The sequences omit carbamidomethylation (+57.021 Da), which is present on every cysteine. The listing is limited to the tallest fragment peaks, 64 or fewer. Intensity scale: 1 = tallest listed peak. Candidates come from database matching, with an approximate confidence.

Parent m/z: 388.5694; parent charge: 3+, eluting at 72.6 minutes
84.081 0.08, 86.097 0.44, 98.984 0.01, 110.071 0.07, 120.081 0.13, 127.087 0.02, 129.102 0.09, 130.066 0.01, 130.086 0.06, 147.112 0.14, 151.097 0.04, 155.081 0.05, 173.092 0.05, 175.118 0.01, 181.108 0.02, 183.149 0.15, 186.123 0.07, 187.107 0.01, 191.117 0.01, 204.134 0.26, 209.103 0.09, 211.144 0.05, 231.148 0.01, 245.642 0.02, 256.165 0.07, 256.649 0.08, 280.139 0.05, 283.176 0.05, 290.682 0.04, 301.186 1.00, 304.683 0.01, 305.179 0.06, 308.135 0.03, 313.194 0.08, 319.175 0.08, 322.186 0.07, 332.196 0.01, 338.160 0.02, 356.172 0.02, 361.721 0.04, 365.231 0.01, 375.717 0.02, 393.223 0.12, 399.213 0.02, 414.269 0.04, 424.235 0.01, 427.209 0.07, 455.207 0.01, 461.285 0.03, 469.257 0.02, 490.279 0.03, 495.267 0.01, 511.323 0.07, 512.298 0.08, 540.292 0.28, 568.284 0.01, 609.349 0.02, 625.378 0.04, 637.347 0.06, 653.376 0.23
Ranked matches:
#1 IAHAFLPIPGK [99%]
Mods: none; Calculated monoisotopic mass: 1162.6863 Da; Matched intensity: 84%; Bond coverage: 8 of 10; From protein: Glycerol permease (BATR1942_02240, A0ABM5LUC6); Taxon: Bacillus atrophaeus; Neutral mass: 1162.686 Da; Order not shown by the fragments: I1-H3
Explained peaks:
mz,ion
84.081,imm K-17
86.097,imm L/I
110.071,imm H
120.081,imm F
127.087,int(PG-28)
129.102,y1-18
130.086,y1-17
147.112,y1
151.097,y3^2
155.081,int(PG)
181.108,int(AH-28)
183.149,int(LP-28)
186.123,y2-18
187.107,y2-17
204.134,y2
209.103,int(AH)
211.144,int(LP)
256.165,y5^2
280.139,int(AHA)
283.176,y3-18
301.186,y3
322.186,b3
332.196,int(AFL)
356.172,int(HAF)
365.231,a4
375.717,b7^2
393.223,b4
414.269,y4
427.209,int(AHAF)
469.257,int(HAFL)
511.323,y5
512.298,a5
540.292,b5
625.378,a6
653.376,b6

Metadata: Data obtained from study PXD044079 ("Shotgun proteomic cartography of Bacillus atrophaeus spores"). The biological material was derived from Bacillus atrophaeus ATCC 9372. Sample conditions: strain: ATCC 9372; material: spores; extract: SDS-PAGE single band, trypsin digest. The sample was digested using trypsin. Mass spectrometer: Q Exactive HF.